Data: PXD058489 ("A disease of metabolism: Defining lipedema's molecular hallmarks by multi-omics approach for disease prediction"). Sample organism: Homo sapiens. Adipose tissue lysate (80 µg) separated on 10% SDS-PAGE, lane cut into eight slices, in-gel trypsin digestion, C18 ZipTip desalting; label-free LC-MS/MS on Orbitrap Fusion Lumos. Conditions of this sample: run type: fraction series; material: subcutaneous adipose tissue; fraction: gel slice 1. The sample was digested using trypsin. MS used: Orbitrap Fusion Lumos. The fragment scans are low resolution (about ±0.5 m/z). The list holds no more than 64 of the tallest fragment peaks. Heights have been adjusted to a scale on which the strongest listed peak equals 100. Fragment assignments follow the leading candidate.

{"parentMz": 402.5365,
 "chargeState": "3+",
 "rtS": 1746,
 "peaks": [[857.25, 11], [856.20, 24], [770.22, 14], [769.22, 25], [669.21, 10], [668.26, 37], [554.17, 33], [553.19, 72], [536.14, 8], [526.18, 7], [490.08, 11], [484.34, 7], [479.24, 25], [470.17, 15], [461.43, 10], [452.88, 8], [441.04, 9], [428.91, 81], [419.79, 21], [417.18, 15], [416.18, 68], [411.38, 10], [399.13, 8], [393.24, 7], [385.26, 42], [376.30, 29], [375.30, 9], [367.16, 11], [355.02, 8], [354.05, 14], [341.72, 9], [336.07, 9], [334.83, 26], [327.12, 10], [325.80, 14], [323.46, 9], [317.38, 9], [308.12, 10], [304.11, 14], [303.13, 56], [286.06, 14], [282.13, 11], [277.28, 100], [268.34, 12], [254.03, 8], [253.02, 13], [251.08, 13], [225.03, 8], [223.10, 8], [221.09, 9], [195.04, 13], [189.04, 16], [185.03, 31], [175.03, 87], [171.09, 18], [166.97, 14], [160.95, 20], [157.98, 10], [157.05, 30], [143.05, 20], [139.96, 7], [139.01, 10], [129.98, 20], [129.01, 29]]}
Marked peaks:
y1 +R 175.03
y2 +K 303.13
y3 +L 416.18
y4 +H 553.19
y4 2+ 277.28
y5 +D 668.26
y5 2+ 334.83
y6 +T 769.22
y6 2+ 385.26
y7 2+ +S 428.91
y8 2+ +T 479.24
b6 2+ 327.12
y1-H2O 157.05
y3-NH3 399.13
y2-NH3 or y7 3+ 286.06
y3 13C 417.18
y4 13C 554.17
y5 13C 669.21
y6 13C 770.22
Likeliest peptide: M[Oxidation]TTSTDHLKR (prob. 99%)
Modifications: oxidation on M1
Monoisotopic mass: 1204.5870 Da
Taxon: Homo sapiens
Neutral mass: 1204.588 Da
Residues whose order the peaks leave open: M1-T2